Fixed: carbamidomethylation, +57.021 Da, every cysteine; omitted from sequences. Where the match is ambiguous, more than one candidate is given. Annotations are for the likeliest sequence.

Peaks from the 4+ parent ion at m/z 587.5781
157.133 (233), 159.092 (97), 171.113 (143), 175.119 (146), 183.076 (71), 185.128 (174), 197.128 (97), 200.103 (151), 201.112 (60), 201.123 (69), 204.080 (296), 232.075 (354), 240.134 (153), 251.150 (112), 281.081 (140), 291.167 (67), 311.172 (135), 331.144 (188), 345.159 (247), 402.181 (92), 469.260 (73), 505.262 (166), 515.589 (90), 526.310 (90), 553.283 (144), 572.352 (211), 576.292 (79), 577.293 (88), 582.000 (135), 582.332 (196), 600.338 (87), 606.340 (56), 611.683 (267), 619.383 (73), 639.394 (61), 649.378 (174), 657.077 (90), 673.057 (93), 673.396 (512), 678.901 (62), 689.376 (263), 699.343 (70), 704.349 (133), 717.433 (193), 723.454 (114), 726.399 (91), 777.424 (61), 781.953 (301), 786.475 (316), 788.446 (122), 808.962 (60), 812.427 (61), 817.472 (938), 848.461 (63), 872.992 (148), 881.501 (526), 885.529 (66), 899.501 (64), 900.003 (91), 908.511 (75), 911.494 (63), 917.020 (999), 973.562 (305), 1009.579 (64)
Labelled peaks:
175.12 y1 +R
572.35 y6
673.40 y7 +T
717.43 y13(2+)
781.95 y14(2+) +E
817.47 y15(2+) +A
881.50 y16(2+) +Q
917.02 y17(2+) +A
611.68 y17(3+)
973.56 y18(2+) +I
649.38 y18(3+)
673.06 y19(3+) +A
726.40 y20(3+) +C
171.11 b2 +GL
331.14 b3 +C
402.18 b4 +A
808.96 y15-NH3(2+)
872.99 y16-NH3(2+)
908.51 y17-NH3(2+)
157.13 int(AI-CO)
185.13 int(AI)
200.10 int(AQ)
201.12 int(SL)
204.08 int(CA-CO)
232.08 int(CA)
345.16 int(LCA)
First choice: GLCAIAQAESLRYKLTGGLAVR
Match probability: 99%
Calculated mass: 2346.2842 Da | Precursor mass error: -0.4 ppm | Explained intensity: 64% | Bond coverage: 11 of 21 | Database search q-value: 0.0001 | Neutral mass: 2346.283 Da

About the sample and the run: The sample originates from Drosophila melanogaster. Conditions of this sample: material: ovary; genotype: transgenic Zucchini-TurboID; treatment: bait: Zucchini-TurboID; extract: streptavidin-enriched biotinylated peptides. The proteins had been digested by trypsin. Mass spectrometer Orbitrap Eclipse, fragmentation HCD.